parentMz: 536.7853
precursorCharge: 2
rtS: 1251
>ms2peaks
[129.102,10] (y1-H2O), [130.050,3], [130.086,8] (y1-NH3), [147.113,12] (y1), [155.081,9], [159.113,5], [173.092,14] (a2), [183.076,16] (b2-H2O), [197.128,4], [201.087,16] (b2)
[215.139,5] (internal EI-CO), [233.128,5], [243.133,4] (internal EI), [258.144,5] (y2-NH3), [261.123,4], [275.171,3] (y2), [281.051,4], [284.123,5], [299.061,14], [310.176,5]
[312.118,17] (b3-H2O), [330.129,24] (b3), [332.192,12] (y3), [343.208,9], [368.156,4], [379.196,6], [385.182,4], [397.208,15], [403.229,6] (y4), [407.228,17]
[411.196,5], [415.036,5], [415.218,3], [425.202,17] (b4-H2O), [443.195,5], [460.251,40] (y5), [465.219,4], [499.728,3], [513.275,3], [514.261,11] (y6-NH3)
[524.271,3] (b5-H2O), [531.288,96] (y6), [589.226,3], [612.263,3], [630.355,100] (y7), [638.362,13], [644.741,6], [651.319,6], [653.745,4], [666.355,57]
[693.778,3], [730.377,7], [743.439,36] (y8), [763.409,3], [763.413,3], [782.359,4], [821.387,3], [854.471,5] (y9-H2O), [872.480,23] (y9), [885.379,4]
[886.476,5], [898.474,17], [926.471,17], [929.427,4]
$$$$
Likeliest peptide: EAEIVAGAGQK
Conf.: firm
Modified residues: none
Formula: C45H77N13O17
Calculated monoisotopic mass: 1071.5560 Da
Error: +0.0 ppm
Protein match: Protein translocase subunit SecA 1 (secA1, Q99VM2)
Protein positions: 473-483
Organism: Staphylococcus aureus
Observed mass: 1071.556 Da

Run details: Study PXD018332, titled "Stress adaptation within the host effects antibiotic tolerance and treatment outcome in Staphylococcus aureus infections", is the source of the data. Taxon: Staphylococcus aureus. The study asks how host-mediated stress (acidic pH, neutrophils, murine abscesses) and antibiotic treatment promote antibiotic-tolerant persisters in Staphylococcus aureus. Proteomics of insoluble protein fractions was used to link protein aggregation with dormancy and regrowth. Sample conditions: extract: insoluble protein fraction, trypsin digest. The digestion used trypsin. Note that the instrument was Q Exactive.